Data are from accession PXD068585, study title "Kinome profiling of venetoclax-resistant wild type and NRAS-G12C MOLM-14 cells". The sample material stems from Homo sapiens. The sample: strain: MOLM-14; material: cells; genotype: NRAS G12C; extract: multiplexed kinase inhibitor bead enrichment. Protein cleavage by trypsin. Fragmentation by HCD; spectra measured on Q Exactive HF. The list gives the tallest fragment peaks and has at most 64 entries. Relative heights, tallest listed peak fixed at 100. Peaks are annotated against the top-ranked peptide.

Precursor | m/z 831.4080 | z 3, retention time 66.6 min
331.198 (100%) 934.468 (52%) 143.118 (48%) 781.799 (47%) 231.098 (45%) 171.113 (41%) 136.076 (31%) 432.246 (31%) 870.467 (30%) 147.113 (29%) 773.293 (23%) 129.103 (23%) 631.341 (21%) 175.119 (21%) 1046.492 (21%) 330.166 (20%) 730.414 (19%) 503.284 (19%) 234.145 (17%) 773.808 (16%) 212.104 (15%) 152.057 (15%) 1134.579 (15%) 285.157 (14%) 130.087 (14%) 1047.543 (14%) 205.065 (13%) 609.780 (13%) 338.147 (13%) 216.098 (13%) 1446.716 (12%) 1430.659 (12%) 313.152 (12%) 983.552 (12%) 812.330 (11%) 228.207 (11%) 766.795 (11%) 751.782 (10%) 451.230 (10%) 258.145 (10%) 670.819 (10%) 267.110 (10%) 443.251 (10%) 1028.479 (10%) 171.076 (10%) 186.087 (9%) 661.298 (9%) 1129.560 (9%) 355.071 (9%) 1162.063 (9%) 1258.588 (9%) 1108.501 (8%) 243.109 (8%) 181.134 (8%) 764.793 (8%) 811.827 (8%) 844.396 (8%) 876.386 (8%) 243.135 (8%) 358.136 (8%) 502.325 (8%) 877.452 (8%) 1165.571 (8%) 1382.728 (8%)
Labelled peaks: 147.113 y1 +K; 234.145 y2 +S; 331.198 y3 +P; 432.246 y4 +T; 503.284 y5 +A; 631.341 y6 +Q; 730.414 y7 +V; 877.452 y8 +M(ox); 934.468 y9 +G; 1047.543 y10 +L; 1134.579 y11 +S; 1446.716 y14 +PNT; 171.113 b2 +VA; 285.157 b3 +N; 844.396 b8; 1046.492 b10 +TT; 129.103 y1-H2O; 130.087 y1-NH3; 870.467 y9-CH4SO; 983.552 y10-CH4SO; 1382.728 y14-CH4SO; 1028.479 b10-H2O; 670.819 b13-H2O²⁺; 143.118 a2; 186.087 int. AN; 205.065 int. GM(ox); 212.104 int. PN; 216.098 int. NT; 258.145 int. SLG; 313.152 int. TPN
Rank 1: VANTSSFHTTPNTSLGM(ox)VQATPSK
Reliability: 99%
PTMs: oxidation on M17
Monoisotopic mass: 2491.2013 Da
Precursor error: +0.3 ppm
Cleavages seen: 15 of 23
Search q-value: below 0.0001
Protein match: Mitotic checkpoint serine/threonine-protein kinase BUB1 (BUB1, O43683)
Position in protein: 432-455
Observed mass: 2491.202 Da
Residues whose order the peaks leave open: V1-A2, T4-H8, P11-T13